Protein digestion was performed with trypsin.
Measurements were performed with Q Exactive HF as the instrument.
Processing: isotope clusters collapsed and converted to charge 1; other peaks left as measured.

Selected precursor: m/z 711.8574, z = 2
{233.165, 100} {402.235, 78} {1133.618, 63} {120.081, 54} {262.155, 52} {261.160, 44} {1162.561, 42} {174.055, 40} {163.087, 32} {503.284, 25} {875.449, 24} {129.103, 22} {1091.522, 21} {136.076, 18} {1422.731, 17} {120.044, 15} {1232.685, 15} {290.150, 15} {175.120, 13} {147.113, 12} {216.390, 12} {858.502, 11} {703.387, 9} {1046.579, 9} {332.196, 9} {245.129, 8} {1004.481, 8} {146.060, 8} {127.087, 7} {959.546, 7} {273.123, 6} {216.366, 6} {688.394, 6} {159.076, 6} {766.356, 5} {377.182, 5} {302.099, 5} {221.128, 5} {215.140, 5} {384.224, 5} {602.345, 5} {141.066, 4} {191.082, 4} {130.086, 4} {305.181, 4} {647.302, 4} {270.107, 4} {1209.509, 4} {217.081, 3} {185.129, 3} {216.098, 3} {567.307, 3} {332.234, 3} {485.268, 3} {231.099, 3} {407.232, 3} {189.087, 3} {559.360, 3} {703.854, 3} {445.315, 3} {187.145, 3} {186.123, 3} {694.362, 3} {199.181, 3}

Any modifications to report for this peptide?
No, none.

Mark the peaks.
147.11 y1 +K; 305.18 y3 +GT; 402.24 y4 +P; 503.28 y5 +T; 602.35 y6 +V; 703.39 y7 +T; 875.45 y9 +GD; 1004.48 y10 +E; 1091.52 y11 +S; 1162.56 y12 +A; 261.16 b2 +FI; 332.20 b3 +A; 129.10 y1-H2O; 130.09 y1-NH3; 384.22 y4-H2O; 485.27 y5-H2O; 233.17 a2; 141.07 int(AS-H2O); 159.08 int(AS); 185.13 int(IA); 189.09 int(SE-CO); 217.08 int(SE); 302.10 int(EGD); 120.08 imm F

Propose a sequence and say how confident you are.
FIASEGDTVTPGTK
ID confidence: 99%

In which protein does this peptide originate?
dihydrolipoyllysine-residue succinyltransferase (LOC100824660, I1GQ82), residues 128 to 141.